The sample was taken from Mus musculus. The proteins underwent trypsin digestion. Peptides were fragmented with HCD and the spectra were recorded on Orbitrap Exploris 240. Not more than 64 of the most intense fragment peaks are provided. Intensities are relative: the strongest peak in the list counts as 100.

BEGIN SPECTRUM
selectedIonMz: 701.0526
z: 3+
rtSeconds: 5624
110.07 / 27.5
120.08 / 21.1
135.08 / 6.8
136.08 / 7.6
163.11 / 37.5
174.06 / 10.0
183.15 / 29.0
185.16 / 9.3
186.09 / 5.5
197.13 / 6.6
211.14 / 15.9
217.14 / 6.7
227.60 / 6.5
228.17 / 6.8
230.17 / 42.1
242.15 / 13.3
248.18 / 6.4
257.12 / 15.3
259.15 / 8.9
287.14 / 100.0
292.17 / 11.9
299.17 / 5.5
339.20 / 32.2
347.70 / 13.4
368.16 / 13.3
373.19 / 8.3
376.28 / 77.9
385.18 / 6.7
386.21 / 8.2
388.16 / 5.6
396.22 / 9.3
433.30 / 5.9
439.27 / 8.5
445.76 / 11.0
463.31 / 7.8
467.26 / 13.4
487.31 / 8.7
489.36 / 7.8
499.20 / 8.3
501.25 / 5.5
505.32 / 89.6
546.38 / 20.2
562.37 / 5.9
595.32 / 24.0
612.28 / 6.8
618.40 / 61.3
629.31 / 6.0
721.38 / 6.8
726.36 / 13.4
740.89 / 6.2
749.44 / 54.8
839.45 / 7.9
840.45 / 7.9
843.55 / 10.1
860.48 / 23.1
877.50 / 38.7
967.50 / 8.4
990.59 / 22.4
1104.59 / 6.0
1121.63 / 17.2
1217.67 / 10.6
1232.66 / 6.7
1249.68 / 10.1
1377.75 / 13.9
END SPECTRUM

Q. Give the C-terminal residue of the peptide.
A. Lysine (K)

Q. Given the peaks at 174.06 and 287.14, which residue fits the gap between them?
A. The gap comes to 113.08. The residue that fits is leucine or isoleucine (L/I), residue mass 113.08.

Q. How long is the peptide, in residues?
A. It contains 16 residues.

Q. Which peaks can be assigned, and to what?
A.
174.06 → b1
183.15 → PL-CO internal
186.09 → QG internal
197.13 → VP internal
211.14 → PL internal
230.17 → whole tag
242.15 → LQ internal
257.12 → QGA internal
259.15 → a2
287.14 → b2
299.17 → LQG internal
339.20 → PLQ internal
373.19 → QML internal
376.28 → y1
385.18 → QGAQ internal
386.21 → b3
388.16 → GAQM internal
396.22 → PLQG internal
467.26 → PLQGA internal
487.31 → y2-H2O
501.25 → QMLQ internal
505.32 → y2
595.32 → PLQGAQ internal
618.40 → y3
749.44 → y4
860.48 → y5-NH3
877.50 → y5
990.59 → y6
1104.59 → y7-NH3
1121.63 → y7
1232.66 → y8-NH3
1249.68 → y8
1377.75 → y10

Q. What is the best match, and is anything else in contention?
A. (+42.01)-MIVPLQGAQMLQMLEK(+229.16) (very high)